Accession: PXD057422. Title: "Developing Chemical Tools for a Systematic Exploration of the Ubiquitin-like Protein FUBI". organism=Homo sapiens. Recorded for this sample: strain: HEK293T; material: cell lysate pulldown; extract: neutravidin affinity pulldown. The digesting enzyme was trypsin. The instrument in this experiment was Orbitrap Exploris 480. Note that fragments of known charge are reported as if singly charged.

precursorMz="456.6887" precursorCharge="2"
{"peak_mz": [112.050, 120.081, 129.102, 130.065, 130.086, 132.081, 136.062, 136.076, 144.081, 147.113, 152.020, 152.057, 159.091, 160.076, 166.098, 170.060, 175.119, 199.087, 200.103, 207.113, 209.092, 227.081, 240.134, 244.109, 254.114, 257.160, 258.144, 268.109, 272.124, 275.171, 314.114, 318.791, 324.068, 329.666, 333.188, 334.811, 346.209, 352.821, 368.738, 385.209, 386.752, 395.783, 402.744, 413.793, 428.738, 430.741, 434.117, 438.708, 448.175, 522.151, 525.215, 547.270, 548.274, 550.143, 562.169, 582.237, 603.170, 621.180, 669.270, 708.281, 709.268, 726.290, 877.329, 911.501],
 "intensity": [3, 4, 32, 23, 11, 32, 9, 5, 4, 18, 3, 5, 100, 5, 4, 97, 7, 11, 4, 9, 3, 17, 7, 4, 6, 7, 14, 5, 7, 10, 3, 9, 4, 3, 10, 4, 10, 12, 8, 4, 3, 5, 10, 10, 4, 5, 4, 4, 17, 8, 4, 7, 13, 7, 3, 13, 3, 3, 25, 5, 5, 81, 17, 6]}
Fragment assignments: y1 = 147.113, y5 = 669.270, y6 = 726.290, b2 = 244.109, y1-H2O = 129.102, y1-NH3 = 130.086, y6-H2O = 708.281, y6-NH3 = 709.268, precursor-NH3++ = 448.175, Imm-Y = 136.076, Imm-W = 159.091
Peptide call: WGDYEDK (0.85) or something else (0.15)
Mass error: -3.6 ppm
Intensity explained: 38%
Bond coverage: 3 of 6
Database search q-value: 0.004
Source protein: Beta-1,4-mannosyl-glycoprotein 4-beta-N-acetylglucosaminyltransferase (MGAT3, Q09327)
Protein positions: 443-449
Taxon: Homo sapiens
Order not shown by the fragments: D3-D6